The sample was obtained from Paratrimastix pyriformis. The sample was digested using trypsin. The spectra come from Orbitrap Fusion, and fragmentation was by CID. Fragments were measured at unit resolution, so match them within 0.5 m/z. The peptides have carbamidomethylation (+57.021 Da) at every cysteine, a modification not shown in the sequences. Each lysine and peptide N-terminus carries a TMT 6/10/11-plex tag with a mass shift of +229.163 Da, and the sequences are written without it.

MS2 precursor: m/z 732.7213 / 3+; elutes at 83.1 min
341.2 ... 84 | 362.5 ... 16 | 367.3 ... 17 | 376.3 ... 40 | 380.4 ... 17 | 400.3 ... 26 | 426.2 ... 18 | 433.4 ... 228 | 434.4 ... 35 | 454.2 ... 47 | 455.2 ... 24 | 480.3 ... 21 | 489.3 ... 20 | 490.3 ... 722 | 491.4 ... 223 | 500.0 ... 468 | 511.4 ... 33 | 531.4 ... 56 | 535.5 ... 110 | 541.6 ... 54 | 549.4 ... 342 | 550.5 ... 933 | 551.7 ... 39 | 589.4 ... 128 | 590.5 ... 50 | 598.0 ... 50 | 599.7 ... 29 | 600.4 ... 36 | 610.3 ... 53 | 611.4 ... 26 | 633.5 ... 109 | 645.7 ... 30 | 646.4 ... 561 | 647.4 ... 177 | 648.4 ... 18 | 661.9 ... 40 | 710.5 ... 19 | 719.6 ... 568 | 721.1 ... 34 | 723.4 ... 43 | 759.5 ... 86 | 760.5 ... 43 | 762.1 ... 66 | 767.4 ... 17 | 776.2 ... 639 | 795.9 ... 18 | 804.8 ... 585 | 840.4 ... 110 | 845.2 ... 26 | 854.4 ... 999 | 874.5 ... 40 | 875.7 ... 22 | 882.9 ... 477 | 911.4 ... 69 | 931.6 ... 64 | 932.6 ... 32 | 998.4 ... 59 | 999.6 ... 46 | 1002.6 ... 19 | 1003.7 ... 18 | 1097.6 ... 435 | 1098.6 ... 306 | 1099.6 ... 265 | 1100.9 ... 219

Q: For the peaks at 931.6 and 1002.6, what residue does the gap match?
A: Peak-to-peak difference 71.0; matches alanine (A), residue mass 71.0.

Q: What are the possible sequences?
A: HIGADCDVPAGDIGVGGK
Reliability: 0.99
Runners-up: none found

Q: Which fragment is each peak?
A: y1 +K 376.3, y2 +G 433.4, y3 +G 490.3, y4 +V 589.4, y5 +G 646.4, y6 +I 759.5, y7 +D 874.5, y8 +G 931.6, y9 +A 1002.6, y10^2 +P 550.5, b2 +HI 480.3, b5 +GAD 723.4, b7 +CD 998.4, b7^2 500.0, b8 +V 1097.6, b8^2 549.4, b9^2 +P 598.0, b10^2 +A 633.5, b11^2 +G 661.9, b12^2 +D 719.6, b13^2 +I 776.2, b14^2 +G 804.8, b15^2 +V 854.4, b16^2 +G 882.9, y2+i 434.4, y3+i 491.4, y4+i 590.5, y5+i 647.4, y6+i 760.5, y7+i 875.7, y8+i 932.6, b7+i 999.6, b8+i 1098.6

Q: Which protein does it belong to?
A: Glutamate dehydrogenase (PAPYR_7442, A0ABQ8UCY7), residues 155 to 172.